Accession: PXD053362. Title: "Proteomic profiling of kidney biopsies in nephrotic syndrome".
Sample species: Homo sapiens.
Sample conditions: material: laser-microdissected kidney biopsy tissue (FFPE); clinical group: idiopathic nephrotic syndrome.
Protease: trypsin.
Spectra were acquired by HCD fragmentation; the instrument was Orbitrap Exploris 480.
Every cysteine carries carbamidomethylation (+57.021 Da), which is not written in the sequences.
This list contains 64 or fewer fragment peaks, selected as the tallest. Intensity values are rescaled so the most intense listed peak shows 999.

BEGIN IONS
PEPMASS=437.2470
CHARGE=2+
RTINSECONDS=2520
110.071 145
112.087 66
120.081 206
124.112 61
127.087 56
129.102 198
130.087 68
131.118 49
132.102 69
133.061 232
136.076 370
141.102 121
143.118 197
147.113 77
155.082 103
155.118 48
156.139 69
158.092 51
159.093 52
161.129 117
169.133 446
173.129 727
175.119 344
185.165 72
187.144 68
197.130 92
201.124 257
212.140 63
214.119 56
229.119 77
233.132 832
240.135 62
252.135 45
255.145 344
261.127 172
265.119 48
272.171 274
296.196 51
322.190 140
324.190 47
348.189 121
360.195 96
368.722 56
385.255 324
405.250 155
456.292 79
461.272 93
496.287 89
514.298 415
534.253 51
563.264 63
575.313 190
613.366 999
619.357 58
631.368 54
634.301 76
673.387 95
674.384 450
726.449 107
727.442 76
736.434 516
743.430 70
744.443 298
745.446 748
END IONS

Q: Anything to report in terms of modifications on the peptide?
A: Yes, the peptide bears oxidation on M1.

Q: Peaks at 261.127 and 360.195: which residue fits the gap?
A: The two peaks differ by 99.068; this matches valine (V), residue mass 99.068.

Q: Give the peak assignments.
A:
* 175.119 = y1 +R
* 272.171 = y2 +P
* 385.255 = y3 +I
* 514.298 = y4 +E
* 613.366 = y5 +V
* 726.449 = y6 +I
* 261.127 = b2 +M(ox)I
* 360.195 = b3 +V
* 158.092 = y1-NH3
* 255.145 = y2-NH3
* 496.287 = y4-H2O
* 197.130 = b2-CH4SO
* 296.196 = b3-CH4SO
* 233.132 = a2
* 405.250 = precursor-CH4SO++
* 112.087 = imm. R-NH3

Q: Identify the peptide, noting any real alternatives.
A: M(ox)IVEIPR
P(correct): 99%

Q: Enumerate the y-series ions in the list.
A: y1, y2, y3, y4, y5 and y6.

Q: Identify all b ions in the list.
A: b2 and b3.